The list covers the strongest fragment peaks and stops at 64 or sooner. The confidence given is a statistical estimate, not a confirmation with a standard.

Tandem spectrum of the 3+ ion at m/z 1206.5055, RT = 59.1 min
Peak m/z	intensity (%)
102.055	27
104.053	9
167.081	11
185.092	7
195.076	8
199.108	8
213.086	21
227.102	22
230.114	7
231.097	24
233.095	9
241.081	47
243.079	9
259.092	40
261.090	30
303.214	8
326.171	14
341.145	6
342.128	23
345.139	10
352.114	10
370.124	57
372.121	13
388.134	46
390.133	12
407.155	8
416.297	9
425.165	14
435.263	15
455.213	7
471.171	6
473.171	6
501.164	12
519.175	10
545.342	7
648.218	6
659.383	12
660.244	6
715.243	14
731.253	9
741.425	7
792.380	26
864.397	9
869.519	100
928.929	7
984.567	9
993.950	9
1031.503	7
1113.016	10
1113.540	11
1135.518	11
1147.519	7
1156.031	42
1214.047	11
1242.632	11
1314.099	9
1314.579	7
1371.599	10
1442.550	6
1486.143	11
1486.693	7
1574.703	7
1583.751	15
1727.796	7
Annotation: y(2) +RK = 303.21 | y(3) +L = 416.30 | y(4) +E = 545.34 | y(5) +N = 659.38 | y(7) +PL = 869.52 | y(7)^2+ = 435.26 | y(10) +EED = 1242.63 | y(12) +ED = 1486.69 | y(13) +P = 1583.75 | y(13)^2+ = 792.38 | y(15) +GS = 1727.80 | y(16)^2+ +E = 928.93 | y(20)^2+ = 1156.03 | b(2) +EE = 259.09 | b(3) +E = 388.13 | b(4) +M = 519.18 | b(5) +E = 648.22 | y(20)-NH3^2+ = 1147.52 | b(2)-H2O = 241.08 | b(3)-H2O = 370.12 | b(4)-H2O = 501.16 | b(6)-H2O = 731.25 | a(1) = 102.06 | a(2) = 231.10 | internal SP-H2O = 167.08 | internal SP = 185.09 | internal PE-CO = 199.11 | internal DP = 213.09 | internal PE = 227.10 | internal TQ = 230.11 | internal EM-CO = 233.10 | internal EM-H2O = 243.08 | internal EM = 261.09 | internal PEV = 326.17 | internal EDP = 342.13 | internal TQD = 345.14 | internal EEM-H2O = 372.12 | internal EEM = 390.13 | internal PEVE = 455.21 | internal EDPE = 471.17 | internal PEDEED = 715.24 | Imm-M = 104.05
Peptide: EEEMETQDAEDPEVEEGSPEDEEDPLNELRK
How sure: 99%
Modified residues: none; Formula: C146H225N37O68S; Theoretical neutral mass: 3616.5006 Da; Error: -1.6 ppm; Explained intensity: 80%; Bond coverage: 15 of 30; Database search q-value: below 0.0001; Order not fixed by the main ion series: T6-D11, P12-E15, G17-S18, E20-D21, E22-D24, P25-L26, R30-K31

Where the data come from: This one is from Drosophila melanogaster. The proteins underwent trypsin digestion. Note that the data were acquired on Q Exactive with HCD fragmentation.